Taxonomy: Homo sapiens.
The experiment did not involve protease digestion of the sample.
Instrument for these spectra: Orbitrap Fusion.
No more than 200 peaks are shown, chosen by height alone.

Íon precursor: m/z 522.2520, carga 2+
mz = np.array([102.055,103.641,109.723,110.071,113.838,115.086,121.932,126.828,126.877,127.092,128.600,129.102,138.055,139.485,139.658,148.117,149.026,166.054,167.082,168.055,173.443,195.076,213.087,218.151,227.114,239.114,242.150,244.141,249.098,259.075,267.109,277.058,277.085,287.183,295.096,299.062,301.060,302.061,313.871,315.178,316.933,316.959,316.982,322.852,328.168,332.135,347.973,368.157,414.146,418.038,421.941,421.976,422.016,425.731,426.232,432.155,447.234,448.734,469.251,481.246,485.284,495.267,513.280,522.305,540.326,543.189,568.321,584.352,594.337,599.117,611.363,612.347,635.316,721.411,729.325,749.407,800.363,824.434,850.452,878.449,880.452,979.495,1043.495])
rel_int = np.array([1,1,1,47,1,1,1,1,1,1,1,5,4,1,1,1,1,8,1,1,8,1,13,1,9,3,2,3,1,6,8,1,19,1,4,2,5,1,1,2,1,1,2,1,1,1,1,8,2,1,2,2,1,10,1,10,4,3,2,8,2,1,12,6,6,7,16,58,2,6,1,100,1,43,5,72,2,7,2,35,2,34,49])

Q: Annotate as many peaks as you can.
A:
166.054	y1 +M(+15.99)
295.096	y2 +E
432.155	y3 +H
729.325	y6 +PTV
800.363	y7 +A
244.141	b2 +SR
315.178	b3 +A
513.280	b5 +PT
612.347	b6 +V
749.407	b7 +H
878.449	b8 +E
277.085	y2-H2O
368.157	y3-CH4SO
414.146	y3-H2O
227.114	b2-NH3
495.267	b5-H2O
594.337	b6-H2O
287.183	a3
485.284	a5
584.352	a6
721.411	a7
850.452	a8
1043.495	precursor
239.114	int HE-CO
249.098	int HE-H2O
267.109	int HE
102.055	imm. E
110.071	imm. H

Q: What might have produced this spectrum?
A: SRAPTVHEM(+15.99) (near certain)